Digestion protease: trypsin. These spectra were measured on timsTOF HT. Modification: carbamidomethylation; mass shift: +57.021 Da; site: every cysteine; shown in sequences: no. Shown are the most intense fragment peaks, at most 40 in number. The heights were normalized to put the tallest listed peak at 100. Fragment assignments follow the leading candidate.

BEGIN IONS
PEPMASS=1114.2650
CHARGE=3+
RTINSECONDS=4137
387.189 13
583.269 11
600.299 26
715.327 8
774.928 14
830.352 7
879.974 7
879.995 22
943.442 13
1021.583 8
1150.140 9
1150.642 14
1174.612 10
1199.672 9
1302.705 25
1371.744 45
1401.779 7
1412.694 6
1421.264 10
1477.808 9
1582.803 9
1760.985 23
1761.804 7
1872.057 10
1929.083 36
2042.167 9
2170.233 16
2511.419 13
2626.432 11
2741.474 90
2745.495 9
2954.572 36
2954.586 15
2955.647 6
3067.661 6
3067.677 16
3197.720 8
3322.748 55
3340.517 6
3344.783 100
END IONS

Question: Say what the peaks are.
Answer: y12 1174.612, y13 1302.705, y14 1401.779, y15^2+ 774.928, y17^2+ 879.995, y18 1872.057, y19 1929.083, y20 2042.167, y20^2+ 1021.583, y21 2170.233, y22^2+ 1150.140, y23^2+ 1199.672, y24 2511.419, y25 2626.432, y26 2741.474, y28 2954.586, y28^2+ 1477.808, y29 3067.661, b4 387.189, b6 600.299, b7 715.327, b8 830.352, b9 943.442, b13 1412.694, b15 1582.803, b6-17 583.269, y22^2+ M+1 1150.642

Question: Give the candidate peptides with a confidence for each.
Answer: GSEINVDDIVEQLGLPLFVKPNQSGSSLGISK, 0.99

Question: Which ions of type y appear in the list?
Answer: y12, y13, y14, y15, y17, y18, y19, y20, y21, y22, y23, y24, y25, y26, y28 and y29.